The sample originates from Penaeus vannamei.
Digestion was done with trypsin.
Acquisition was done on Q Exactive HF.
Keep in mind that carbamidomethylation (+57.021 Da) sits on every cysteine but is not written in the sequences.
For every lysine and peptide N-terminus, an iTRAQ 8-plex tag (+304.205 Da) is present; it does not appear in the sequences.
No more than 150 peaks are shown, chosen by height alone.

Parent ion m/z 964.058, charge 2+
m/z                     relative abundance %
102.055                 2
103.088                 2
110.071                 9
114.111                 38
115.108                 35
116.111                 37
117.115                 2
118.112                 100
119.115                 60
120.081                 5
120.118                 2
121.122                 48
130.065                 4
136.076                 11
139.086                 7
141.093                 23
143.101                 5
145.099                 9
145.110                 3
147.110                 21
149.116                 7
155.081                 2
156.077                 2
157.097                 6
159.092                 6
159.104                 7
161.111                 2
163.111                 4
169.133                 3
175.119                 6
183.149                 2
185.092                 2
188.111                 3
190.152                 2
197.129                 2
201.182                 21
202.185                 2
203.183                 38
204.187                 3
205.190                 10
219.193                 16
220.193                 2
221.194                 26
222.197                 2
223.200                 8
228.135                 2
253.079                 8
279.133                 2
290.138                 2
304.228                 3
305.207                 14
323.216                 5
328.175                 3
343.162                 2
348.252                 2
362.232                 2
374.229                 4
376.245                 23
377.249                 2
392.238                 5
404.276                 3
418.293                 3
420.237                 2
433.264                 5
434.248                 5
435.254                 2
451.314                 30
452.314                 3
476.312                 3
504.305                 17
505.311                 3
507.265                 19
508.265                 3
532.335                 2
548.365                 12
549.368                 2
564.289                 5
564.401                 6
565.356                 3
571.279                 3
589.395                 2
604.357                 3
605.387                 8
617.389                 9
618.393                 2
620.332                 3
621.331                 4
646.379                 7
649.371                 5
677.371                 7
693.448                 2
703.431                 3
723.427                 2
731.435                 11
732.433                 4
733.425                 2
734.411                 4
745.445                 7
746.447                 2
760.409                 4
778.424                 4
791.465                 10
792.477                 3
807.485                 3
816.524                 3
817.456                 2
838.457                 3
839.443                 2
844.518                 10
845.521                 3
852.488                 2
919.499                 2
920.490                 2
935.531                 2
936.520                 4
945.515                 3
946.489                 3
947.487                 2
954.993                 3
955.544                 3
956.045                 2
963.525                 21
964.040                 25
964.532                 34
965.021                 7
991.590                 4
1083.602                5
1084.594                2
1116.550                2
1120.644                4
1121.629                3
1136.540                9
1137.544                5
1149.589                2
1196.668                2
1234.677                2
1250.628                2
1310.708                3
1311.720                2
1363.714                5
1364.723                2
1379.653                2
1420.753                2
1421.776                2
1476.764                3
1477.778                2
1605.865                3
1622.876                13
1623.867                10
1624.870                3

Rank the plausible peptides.
AQINIFENEIK
Assignment confidence: 99%

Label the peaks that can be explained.
102.055  immonium E
114.111  reporter ion
115.108  reporter ion
116.111  reporter ion
117.115  reporter ion
118.112  reporter ion
119.115  reporter ion
120.118  reporter ion
121.122  reporter ion
348.252  a1
376.245  b1
377.249  b1 iso1
451.314  y1
452.314  y1 iso1
476.312  a2
504.305  b2
505.311  b2 iso1
564.401  y2
589.395  a3
617.389  b3
618.393  b3 iso1
693.448  y3
731.435  b4
732.433  b4 iso1
807.485  y4
816.524  a5
844.518  b5
845.521  b5 iso1
919.499  y5-NH3
936.520  y5
955.544  parent-NH3++
956.045  parent-NH3++ iso1
991.590  b6
1083.602  y6
1120.644  b7
1196.668  y7
1234.677  b8
1310.708  y8
1311.720  y8 iso1
1363.714  b9
1364.723  b9 iso1

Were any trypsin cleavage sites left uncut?
No.